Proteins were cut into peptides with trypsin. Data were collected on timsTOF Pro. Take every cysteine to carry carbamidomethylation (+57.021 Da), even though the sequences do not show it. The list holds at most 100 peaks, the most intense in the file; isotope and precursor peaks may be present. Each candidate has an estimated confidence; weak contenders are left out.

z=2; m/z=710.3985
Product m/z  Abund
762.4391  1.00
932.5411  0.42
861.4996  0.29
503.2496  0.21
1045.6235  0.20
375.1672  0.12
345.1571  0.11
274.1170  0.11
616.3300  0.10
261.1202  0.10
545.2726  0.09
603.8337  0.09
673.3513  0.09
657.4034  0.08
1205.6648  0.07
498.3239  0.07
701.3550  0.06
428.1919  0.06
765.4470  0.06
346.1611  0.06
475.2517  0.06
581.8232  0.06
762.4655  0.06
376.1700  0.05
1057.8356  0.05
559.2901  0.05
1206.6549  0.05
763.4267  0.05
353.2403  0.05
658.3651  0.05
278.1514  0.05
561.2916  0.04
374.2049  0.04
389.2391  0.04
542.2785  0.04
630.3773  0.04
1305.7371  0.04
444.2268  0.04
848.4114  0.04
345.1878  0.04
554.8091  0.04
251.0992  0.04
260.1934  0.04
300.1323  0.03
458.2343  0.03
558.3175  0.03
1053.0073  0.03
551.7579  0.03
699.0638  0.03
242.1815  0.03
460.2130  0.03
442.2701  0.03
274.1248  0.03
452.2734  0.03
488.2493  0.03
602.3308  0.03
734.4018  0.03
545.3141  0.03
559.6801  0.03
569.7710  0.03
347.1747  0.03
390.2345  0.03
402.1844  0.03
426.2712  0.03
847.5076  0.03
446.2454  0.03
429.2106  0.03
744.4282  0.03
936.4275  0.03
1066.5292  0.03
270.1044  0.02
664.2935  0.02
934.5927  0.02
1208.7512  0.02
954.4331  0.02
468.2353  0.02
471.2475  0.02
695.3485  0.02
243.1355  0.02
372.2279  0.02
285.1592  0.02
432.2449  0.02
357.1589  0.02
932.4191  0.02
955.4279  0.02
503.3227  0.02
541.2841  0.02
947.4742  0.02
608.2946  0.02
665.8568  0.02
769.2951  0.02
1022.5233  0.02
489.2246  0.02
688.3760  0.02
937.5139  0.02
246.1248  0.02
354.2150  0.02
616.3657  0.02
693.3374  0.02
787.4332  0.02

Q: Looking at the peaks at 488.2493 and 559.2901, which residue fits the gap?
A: The peaks are 71.0408 apart, matching alanine (A) with residue mass 71.0371.

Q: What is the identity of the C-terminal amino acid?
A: K = lysine.

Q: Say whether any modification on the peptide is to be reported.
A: No modifications to list.

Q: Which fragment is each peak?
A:
mz,ion
260.19,y2
389.24,y3
762.44,y6
861.50,y7
932.54,y8
1045.62,y9
1205.66,y10
375.17,b3
488.25,b4
559.29,b5
658.37,b6
744.43,y6-H2O
357.16,b3-H2O
541.28,b5-H2O
347.17,a3
261.12,int(PY)
345.16,int(CLA)
374.20,int(PYI)
444.23,int(CLAV)
503.25,int(PYIE)
616.33,int(PYIEI)
346.16,int(CLA)+i
376.17,b3+i

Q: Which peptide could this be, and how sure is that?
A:
* TLCLAVPYIEIK [firm]

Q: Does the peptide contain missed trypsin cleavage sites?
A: Missed sites: 0.

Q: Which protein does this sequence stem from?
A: Vitellogenin-like (LOC113039913, A0A6P6J7D4, Carassius auratus), residues 969 to 980 (not unique: other genes encoding it, 28).